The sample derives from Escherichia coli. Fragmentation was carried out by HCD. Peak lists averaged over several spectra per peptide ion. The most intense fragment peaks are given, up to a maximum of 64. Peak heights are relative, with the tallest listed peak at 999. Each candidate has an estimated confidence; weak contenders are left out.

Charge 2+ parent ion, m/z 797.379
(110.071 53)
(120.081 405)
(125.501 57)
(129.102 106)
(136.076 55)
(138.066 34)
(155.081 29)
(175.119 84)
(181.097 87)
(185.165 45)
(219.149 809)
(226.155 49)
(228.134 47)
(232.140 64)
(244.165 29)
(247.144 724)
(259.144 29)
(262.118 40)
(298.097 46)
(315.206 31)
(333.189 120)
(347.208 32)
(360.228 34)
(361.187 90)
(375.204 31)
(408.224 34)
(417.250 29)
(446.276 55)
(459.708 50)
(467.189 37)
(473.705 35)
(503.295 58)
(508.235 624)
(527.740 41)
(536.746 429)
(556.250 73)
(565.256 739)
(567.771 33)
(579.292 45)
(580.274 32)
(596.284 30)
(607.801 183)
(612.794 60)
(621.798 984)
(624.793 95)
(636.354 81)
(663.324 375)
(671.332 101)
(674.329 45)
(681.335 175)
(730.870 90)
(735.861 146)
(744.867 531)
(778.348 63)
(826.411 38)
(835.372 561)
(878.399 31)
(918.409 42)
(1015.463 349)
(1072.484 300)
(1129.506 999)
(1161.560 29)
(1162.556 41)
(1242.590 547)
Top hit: FVIGGPM(+57.02)GDC(+57.02)GLTGR - 99%
Modified residues: carbamidomethylation on M7 and carbamidomethylation on C10
Chemical formula: C67H108N20O21S2
Calculated monoisotopic mass: 1592.7439 Da
Share of listed intensity explained: 30%
Cleavages seen: 11 of 14
Protein: S-adenosylmethionine synthase (metK, P0A817)
Position in protein: 231-245
Order not shown by the fragments: F1-V2, G5-M7
Fragment matches:
a_2: 219.149
b_2: 247.144
y_8: 835.372
imm. F: 120.081
y_6: 663.324
y_3: 333.189
y_1: 175.119
y_2: 232.140
y_7: 778.348
y_5: 503.295
y_4: 446.276
IGG internal: 228.134
b_3: 360.228
b_4: 417.250